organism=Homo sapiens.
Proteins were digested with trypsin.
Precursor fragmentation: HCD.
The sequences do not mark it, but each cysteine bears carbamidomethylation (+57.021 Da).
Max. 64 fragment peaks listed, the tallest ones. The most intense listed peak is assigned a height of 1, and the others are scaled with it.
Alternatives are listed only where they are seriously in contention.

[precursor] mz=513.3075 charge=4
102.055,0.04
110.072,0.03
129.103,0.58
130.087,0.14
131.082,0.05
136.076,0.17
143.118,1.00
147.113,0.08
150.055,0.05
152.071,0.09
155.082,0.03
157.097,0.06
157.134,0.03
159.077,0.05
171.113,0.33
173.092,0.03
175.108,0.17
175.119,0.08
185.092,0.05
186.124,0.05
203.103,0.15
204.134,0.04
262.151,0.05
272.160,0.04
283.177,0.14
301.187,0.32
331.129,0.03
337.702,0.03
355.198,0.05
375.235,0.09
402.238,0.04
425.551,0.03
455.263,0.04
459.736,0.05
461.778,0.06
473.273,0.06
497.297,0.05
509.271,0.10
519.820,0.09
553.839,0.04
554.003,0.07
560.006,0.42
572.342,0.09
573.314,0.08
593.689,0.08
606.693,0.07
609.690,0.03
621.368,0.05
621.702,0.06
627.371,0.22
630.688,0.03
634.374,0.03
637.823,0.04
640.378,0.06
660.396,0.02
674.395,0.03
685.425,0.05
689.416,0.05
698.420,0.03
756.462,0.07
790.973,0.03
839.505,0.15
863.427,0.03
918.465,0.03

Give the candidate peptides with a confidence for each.
AVTTPGKKGATPGKALVATPGK
Posterior probability: 99%

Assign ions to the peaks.
129.103,y1-H2O
130.087,y1-NH3
143.118,a2
147.113,y1
155.082,PG internal
171.113,b2
173.092,AT internal
175.108,TT-CO internal
185.092,TT-H2O internal
186.124,y2-H2O
203.103,TT internal
204.134,y2
272.160,b3
283.177,y3-H2O
301.187,y3
355.198,b4-H2O
402.238,y4
455.263,y5-H2O
473.273,y5
509.271,b6-H2O
519.820,y11^2
560.006,y18^3
572.342,y6
593.689,y19^3
627.371,y20^3
634.374,y14^2
660.396,y21^3
674.395,b15-H2O^2
685.425,y7
689.416,y15-H2O^2
698.420,y15^2
756.462,y8
790.973,y17^2
839.505,y18^2

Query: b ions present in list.
b2 and b3.

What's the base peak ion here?
Identity of m/z 143.118: a2 - the first 2 residues (AV), charge 1+, minus CO.

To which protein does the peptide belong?
Nucleolin (NCL, P19338), residues 103 to 124.

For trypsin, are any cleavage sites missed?
No cut occurred after K7, K8 and K14, so the count is 3.